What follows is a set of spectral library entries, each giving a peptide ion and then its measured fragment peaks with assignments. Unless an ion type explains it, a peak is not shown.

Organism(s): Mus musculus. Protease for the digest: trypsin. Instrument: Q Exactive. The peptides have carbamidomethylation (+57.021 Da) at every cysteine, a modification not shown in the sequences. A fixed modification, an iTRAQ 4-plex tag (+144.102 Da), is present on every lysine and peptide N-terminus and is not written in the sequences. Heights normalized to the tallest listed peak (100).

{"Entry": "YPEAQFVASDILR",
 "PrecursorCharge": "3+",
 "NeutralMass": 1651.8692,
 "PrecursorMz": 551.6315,
 "msms": {"101.071": [11.0, "imm Q"], "102.055": [11.5, "imm E"], "120.081": [100.0, "imm F"], "136.076": [28.8, "imm Y"], "145.108": [27.1, "tag ion"], "175.119": [39.9, "y1+"], "271.177": [9.8, "y2-NH3+"], "298.140": [11.2, "PEA internal"], "308.174": [23.2, "b1+"], "401.288": [26.1, "y3+"], "426.197": [12.2, "PEAQ internal"], "516.315": [9.1, "y4+"], "603.346": [35.6, "y5+"], "605.305": [32.9, "b4+"], "674.384": [92.6, "y6+"], "705.373": [11.0, "a5+"], "733.365": [67.3, "b5+"], "773.454": [26.7, "y7+"], "880.435": [16.7, "b6+"], "920.521": [21.4, "y8+"]}}
Confidence in the match: confident, 99%

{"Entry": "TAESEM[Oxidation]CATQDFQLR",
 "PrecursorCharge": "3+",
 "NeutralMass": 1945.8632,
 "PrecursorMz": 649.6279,
 "msms": {"101.071": [11.6, "imm Q"], "102.055": [9.1, "imm E"], "120.081": [30.7, "imm F"], "133.043": [37.5, "imm C(cam)"], "145.108": [40.1, "tag ion"], "158.092": [18.3, "y1-NH3+"], "175.119": [82.2, "y1+"], "218.161": [11.8, "a1+"], "230.113": [10.4, "TQ internal"], "246.157": [21.1, "b1+"], "271.176": [10.4, "y2-NH3+"], "276.134": [11.5, "FQ internal"], "288.203": [24.4, "y2+"], "317.194": [13.9, "b2+"], "345.140": [11.7, "TQD internal"], "391.161": [12.8, "QDF internal"], "399.233": [9.9, "y3-NH3+"], "416.262": [22.0, "y3+"], "418.244": [10.5, "a3+"], "446.236": [77.2, "b3+"], "515.259": [35.4, "b4-H2O+"], "533.269": [44.0, "b4+"], "563.330": [85.4, "y4+"], "634.317": [13.7, "a5+"], "644.299": [35.1, "b5-H2O+"], "662.312": [100.0, "b5+"], "678.357": [59.6, "y5+"], "745.349": [17.9, "b6-CH4SO+"], "789.390": [32.2, "y6-NH3+"], "806.416": [48.9, "y6+"], "809.347": [30.2, "b6+"], "907.463": [87.6, "y7+"], "960.487": [15.0, "y8-H2O+"], "978.500": [24.5, "y8+"], "1138.530": [15.5, "y9+"]}}
Confidence in the match: confident, 99%